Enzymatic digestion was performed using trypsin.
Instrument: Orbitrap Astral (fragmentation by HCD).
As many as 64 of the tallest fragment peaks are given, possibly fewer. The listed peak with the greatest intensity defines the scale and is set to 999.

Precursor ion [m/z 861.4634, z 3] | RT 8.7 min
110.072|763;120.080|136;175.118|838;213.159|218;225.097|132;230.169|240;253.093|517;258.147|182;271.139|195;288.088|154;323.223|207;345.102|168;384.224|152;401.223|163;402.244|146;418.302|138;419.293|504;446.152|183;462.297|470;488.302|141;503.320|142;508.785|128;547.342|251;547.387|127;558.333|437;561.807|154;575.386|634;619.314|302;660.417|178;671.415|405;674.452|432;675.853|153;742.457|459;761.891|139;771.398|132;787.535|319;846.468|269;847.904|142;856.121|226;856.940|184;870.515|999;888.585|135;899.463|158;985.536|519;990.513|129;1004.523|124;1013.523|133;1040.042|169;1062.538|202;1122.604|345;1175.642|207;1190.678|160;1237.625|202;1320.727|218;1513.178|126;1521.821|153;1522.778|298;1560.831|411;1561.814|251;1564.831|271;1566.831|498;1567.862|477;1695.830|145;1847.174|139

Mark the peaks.
y1 = 175.118, y5 = 558.333, y6 = 671.415, y7 = 742.457, y8 = 870.515, y9 = 985.536, y10 = 1122.604, y10++ = 561.807, y11 = 1237.625, y11++ = 619.314, y12++ = 675.853, y14 = 1522.778, y14++ = 761.891, y16++ = 847.904, y19++ = 1004.523, b1 = 462.297, b2 = 575.386, b3 = 674.452, b4 = 787.535, b5 = 888.585, b13++ = 856.940, b13-NH3 = 1695.830, b17-NH3++ = 1040.042, a2 = 547.387, IV internal = 213.159, DH-CO internal = 225.097, DH internal = 253.093, AQA internal = 271.139, GDGD internal = 345.102, QALA internal = 384.224, H immonium = 110.072

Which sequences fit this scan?
[+304.2071]-R[+0.9840]IVITGDGDIDHDQALAQAIR
ID confidence: 90%